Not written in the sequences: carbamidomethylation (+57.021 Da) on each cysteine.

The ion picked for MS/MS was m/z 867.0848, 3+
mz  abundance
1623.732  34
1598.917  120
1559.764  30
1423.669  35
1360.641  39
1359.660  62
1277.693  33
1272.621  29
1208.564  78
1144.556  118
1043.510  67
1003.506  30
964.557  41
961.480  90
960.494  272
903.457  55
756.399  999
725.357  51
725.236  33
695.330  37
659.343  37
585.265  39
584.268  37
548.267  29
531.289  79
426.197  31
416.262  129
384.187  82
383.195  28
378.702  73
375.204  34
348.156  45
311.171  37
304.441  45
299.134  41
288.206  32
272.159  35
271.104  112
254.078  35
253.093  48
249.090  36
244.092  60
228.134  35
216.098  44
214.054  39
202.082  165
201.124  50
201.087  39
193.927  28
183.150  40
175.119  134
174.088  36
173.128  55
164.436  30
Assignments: 175.119 (y1), 288.206 (y2), 416.262 (y3), 531.289 (y4), 659.343 (y5), 756.399 (y6), 378.702 (y6++), 903.457 (y7), 960.494 (y8), 1208.564 (y10), 1423.669 (y12), 202.082 (b2), 1359.660 (y12-CH4SO), 271.104 (b3-H2O), 384.187 (b4-H2O), 584.268 (b6-H2O), 174.088 (a2), 173.128 (internal SL-CO), 201.087 (internal AE), 201.124 (internal SL), 216.098 (internal QS), 228.134 (internal VQ), 244.092 (internal QD), 249.090 (internal TM(+15.99)), 272.159 (internal SLA), 348.156 (internal AEF), 375.204 (internal FVQ)
Suggested sequence: NSSLAEFVQSLSQTM(+15.99)GFPQDQIR (99%)
Bonds covered: 11 of 22 | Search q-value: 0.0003 | Order not shown by the fragments: N1-S2, S3-L11, S12-Q13, T14-M15

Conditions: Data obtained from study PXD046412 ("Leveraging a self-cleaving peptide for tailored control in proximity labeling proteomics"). Sample source (organism): Homo sapiens. Conditions of this sample: material: cells; extract: streptavidin pull-down of biotinylated proteins. For digestion, trypsin was used. MS used: Q Exactive HF. Processing: isotope clusters collapsed and converted to charge 1; other peaks left as measured.